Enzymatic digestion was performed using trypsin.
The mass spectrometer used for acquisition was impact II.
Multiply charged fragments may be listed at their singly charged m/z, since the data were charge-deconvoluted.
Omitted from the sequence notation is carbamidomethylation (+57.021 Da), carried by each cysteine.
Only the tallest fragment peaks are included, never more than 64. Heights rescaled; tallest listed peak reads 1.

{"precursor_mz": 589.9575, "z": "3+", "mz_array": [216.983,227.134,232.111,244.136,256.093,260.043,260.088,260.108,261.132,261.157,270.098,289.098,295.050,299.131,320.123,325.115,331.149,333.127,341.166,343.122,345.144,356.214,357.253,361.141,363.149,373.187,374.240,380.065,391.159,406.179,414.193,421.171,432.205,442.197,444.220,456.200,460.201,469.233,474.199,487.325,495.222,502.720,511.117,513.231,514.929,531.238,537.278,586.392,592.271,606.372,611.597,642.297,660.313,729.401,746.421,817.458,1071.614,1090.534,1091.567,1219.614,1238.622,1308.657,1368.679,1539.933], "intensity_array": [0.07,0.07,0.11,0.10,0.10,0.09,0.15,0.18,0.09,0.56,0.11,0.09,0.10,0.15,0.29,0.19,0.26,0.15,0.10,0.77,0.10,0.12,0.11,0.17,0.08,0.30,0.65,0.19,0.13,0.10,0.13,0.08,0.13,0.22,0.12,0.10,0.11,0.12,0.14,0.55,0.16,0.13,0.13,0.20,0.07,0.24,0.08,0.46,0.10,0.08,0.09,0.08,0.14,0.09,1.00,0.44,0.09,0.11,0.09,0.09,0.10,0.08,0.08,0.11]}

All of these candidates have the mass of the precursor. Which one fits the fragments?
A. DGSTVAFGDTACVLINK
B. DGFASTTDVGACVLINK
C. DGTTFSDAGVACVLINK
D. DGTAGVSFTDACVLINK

Option A, DGSTVAFGDTACVLINK.

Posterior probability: 99%
Peak assignments:
232.111  internal CV-CO
260.088  b3
260.108  internal CV
261.157  y2
320.123  internal FGD
343.122  b4-H2O
361.141  b4
373.187  internal CVL
374.240  y3
391.159  internal AFGD
421.171  internal FGDT
442.197  b5-H2O
460.201  b5
487.325  y4
513.231  b6-H2O
531.238  b6
586.392  y5
729.401  y6-NH3
746.421  y6
817.458  y7
1219.614  y11-H2O
1308.657  y12